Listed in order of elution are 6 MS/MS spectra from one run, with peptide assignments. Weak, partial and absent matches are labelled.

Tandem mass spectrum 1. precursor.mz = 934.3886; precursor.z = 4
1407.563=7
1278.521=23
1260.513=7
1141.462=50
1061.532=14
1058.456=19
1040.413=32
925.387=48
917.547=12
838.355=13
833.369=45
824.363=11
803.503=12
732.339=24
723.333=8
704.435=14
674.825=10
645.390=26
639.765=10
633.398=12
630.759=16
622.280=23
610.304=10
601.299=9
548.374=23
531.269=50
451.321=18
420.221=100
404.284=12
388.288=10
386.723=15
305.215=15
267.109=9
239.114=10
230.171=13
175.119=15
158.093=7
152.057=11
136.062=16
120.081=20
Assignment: (+304.21)-RNAGS(+79.97)SSDGTEDSDFSTDLEHTDSSESDGTSR with an M+1 precursor
Certainty: high, 85%
Also possible: (+304.21)-RNAGSS(+79.97)SDGTEDSDFSTDLEHTDSSESDGTSR with an M+1 precursor (very low, 10%); (+304.21)-RNAGSSS(+79.97)DGTEDSDFSTDLEHTDSSESDGTSR with an M+1 precursor (very low, 5%)
The peaks do not settle the modification site.
Mods: a TMTpro tag on the N-terminus and phosphorylation on S5; Observed mass: 3733.525 Da (M+1 peak)
Fragment matches under the best match:
120.08 → immonium F
158.09 → y1-NH3
175.12 → y1
239.11 → HT internal
267.11 → EH internal
305.22 → cleaved tag
386.72 → b5-H3PO4++
420.22 → y4
531.27 → b8-H3PO4++
610.30 → b10-H3PO4++
622.28 → y6
630.76 → y12-H2O++
639.77 → y12++
674.83 → b11-H3PO4++
732.34 → b12-H3PO4++
833.37 → b14-H3PO4++
838.36 → y8
925.39 → y9
1040.41 → y10
1058.46 → b18-H3PO4++
1061.53 → b8-H3PO4
1141.46 → y11
1260.51 → y12-H2O
1278.52 → y12
1407.56 → y13

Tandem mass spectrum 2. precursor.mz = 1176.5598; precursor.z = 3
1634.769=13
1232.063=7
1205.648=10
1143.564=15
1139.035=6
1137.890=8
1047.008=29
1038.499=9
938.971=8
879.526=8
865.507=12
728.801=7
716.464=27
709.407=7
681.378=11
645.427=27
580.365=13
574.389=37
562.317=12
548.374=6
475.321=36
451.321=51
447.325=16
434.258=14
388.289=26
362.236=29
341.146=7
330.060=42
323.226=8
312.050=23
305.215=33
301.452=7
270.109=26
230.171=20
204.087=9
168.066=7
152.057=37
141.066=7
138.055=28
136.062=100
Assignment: (+304.21)-GLVAAYSGES(+79.97)DSEEEQERGGPEREEK(+304.21) with an M+1 precursor
Certainty: high, 90%
Also possible: (+304.21)-GLVAAYS(+79.97)GESDSEEEQERGGPEREEK(+304.21) with an M+1 precursor (very low, 5%)
The peaks do not settle the modification site.
Mods: a TMTpro tag on the N-terminus, phosphorylation on S10 and a TMTpro tag on K26; Observed mass: 3526.658 Da (M+1 peak)
Fragment matches under the best match:
305.22 → cleaved tag
341.15 → GGPE internal
362.24 → b1
447.33 → a2
451.32 → y1
475.32 → b2
574.39 → b3
580.37 → y2
645.43 → b4
681.38 → y9++
709.41 → y3
716.46 → b5
865.51 → y4
879.53 → b6
938.97 → y13++
1038.50 → y15-NH3++
1047.01 → y15++
1139.04 → y17-H3PO4++
1143.56 → precursor-H3PO4+++
1205.65 → y8
1232.06 → y19-H3PO4++

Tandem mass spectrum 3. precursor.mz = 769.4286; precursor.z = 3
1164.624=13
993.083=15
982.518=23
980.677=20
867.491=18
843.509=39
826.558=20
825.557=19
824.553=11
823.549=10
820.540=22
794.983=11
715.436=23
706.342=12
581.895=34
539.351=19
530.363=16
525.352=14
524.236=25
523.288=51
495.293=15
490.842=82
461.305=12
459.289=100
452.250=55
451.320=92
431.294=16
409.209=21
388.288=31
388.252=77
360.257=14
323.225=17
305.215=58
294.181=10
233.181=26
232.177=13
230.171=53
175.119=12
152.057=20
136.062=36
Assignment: (+304.21)-M(+15.99)S(+79.97)PT(+79.97)IGK(+304.21)QLLK(+304.21) with an M+2 precursor
Certainty: low, 40%
Observed mass: 2305.264 Da (M+2 peak)
Fragment matches:
305.22 → cleaved tag
451.32 → y1
452.25 → b1
794.98 → y8++
843.51 → y9++

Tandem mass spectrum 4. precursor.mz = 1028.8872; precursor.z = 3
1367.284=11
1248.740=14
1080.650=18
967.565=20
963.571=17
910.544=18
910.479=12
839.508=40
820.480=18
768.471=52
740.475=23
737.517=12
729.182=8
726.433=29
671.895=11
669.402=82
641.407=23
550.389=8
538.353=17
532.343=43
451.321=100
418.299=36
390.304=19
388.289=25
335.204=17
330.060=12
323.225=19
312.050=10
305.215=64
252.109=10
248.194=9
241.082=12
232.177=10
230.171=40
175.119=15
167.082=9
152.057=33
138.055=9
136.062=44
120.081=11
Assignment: (+304.21)-LNHVAAGLVS(+79.97)PSLK(+304.21)S(+79.97)DTSSK(+304.21) with an M+1 precursor
Certainty: high, 95%
Mods: a TMTpro tag on the N-terminus, phosphorylation on S10, a TMTpro tag on K14, phosphorylation on S15 and a TMTpro tag on K20; Observed mass: 3083.640 Da (M+1 peak)
Fragment matches:
252.11 → NH internal
305.22 → cleaved tag
335.20 → b3++
390.30 → a1
418.30 → b1
451.32 → y1
532.34 → b2
538.35 → y2
641.41 → a3
669.40 → b3
671.90 → y7-H3PO4++
726.43 → y4
740.48 → a4
768.47 → b4
820.48 → y10-H3PO4++
839.51 → b5
910.48 → y6-H3PO4
910.54 → b6
967.57 → b7
1080.65 → b8
1248.74 → b10-H3PO4

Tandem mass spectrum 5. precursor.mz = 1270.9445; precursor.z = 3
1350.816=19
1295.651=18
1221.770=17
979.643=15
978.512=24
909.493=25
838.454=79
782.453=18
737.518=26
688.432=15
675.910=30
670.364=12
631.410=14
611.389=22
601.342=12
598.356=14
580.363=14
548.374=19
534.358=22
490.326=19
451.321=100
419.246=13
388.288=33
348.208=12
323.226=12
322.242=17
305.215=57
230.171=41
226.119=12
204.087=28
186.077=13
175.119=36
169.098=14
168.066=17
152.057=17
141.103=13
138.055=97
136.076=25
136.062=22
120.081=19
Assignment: (+304.21)-K(+304.21)LELEEPDS(+79.97)ANSSFYSTQSAPAS(+79.97)QANLR with an M+2 precursor
Certainty: very low, 20%
Also possible: (+304.21)-K(+304.21)LELEEPDSANSSFYSTQS(+79.97)APAS(+79.97)QANLR with an M+2 precursor (very low, 15%); (+304.21)-K(+304.21)LELEEPDSANSSFYS(+79.97)TQSAPAS(+79.97)QANLR with an M+2 precursor (very low, 10%); (+304.21)-K(+304.21)LELEEPDSANSS(+79.97)FYSTQSAPAS(+79.97)QANLR with an M+2 precursor (very low, 10%)
The peaks do not settle the modification site.
Observed mass: 3809.812 Da (M+2 peak)
Fragment matches under the best match:
120.08 → immonium F
136.08 → immonium Y
175.12 → y1
305.22 → cleaved tag
490.33 → b3++
601.34 → y5
611.39 → b5++
670.36 → y6-H3PO4
675.91 → b6++
737.52 → b1
838.45 → y8-H3PO4
909.49 → y9-H3PO4
979.64 → b3
1221.77 → b5
1350.82 → b6

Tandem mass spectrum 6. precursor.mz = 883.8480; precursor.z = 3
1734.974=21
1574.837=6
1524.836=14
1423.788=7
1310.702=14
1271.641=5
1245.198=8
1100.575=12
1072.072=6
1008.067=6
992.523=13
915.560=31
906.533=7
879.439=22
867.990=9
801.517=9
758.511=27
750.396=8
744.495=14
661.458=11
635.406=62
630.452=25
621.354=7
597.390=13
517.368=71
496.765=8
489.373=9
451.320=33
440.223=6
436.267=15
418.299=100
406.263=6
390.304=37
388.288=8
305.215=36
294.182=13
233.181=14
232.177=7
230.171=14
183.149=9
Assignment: (+304.21)-IVLGHATK(+304.21)S(+79.97)FPSSPSK(+304.21) with an M+1 precursor
Certainty: very low, 15%
Also possible: (+304.21)-IVLGHAT(+79.97)K(+304.21)SFPSSPSK(+304.21) with an M+1 precursor (very low, 15%); (+304.21)-IVLGHATK(+304.21)SFPSS(+79.97)PSK(+304.21) with an M+1 precursor (very low, 10%)
The peaks do not settle the modification site.
Observed mass: 2648.522 Da (M+1 peak)
Fragment matches under the best match:
305.22 → cleaved tag
390.30 → a1
418.30 → b1
451.32 → y1
489.37 → a2
517.37 → b2
630.45 → b3
635.41 → y3

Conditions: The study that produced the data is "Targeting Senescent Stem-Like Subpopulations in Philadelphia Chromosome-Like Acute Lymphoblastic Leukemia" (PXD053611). The sample was obtained from Mus musculus. Recorded for this sample: run type: fraction series; material: leukemia cells from xenograft; health: CRLF2-rearranged Ph-like B-cell acute lymphoblastic leukemia; treatment: ruxolitinib in vivo; extract: TiO2 phosphopeptide enrichment; mixed channels: ruxolitinib 0, 3, 7, 28, 56 days in two xenograft models; fraction: 3. Digestion enzyme: trypsin. The spectra come from Q Exactive HF, and fragmentation was by HCD.